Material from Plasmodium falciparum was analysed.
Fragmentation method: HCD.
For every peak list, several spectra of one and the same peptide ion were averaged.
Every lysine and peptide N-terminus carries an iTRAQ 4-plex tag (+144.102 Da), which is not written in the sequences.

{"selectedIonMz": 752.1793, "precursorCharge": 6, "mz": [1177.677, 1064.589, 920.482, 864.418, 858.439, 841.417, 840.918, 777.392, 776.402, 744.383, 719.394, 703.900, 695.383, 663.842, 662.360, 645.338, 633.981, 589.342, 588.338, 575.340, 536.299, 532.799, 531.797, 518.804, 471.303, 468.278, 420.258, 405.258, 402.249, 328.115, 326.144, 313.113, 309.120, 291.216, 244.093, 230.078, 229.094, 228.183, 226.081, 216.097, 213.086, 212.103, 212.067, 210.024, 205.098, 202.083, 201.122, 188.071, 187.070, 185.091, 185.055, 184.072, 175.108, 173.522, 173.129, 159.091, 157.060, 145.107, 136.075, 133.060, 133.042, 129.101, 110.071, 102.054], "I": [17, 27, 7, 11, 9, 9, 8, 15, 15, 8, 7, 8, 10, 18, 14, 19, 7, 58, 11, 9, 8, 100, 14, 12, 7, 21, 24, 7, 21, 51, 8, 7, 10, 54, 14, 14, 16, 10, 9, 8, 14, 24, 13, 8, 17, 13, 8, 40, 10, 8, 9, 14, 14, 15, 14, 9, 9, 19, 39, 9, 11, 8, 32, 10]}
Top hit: LEKFEEIPDDPNNSLDNTENSEHMNTNNNSDQNEK (90%)
Mods: only the fixed ones; Monoisotopic mass: 4507.0319 Da; Bond coverage: 10 of 34; Order not shown by the fragments: L1-E5, P8-D9, D10-N12, N13-N29, Q32-N33
Peaks accounted for:
  102.054 imm E
  110.071 imm H
  145.107 intact tag
  173.129 internal SL-CO
  184.072 internal NS-H2O
  185.091 internal PD-CO
  201.122 internal SL
  202.083 internal NS
  212.103 internal PN
  213.086 internal PD
  216.097 internal NT
  226.081 internal EN-H2O
  229.094 internal NN
  230.078 internal DN
  244.093 internal EN
  291.216 y1
  326.144 internal PNN
  328.115 internal PDD
  402.249 y2-H2O
  420.258 y2
  468.278 b5++
  532.799 b6++
  589.342 b7++
  645.338 y4-NH3
  662.360 y4
  695.383 b9++
  744.383 b10-NH3++
  777.392 y5
  858.439 b12++
  864.418 y6
  1064.589 b6
  1177.677 b7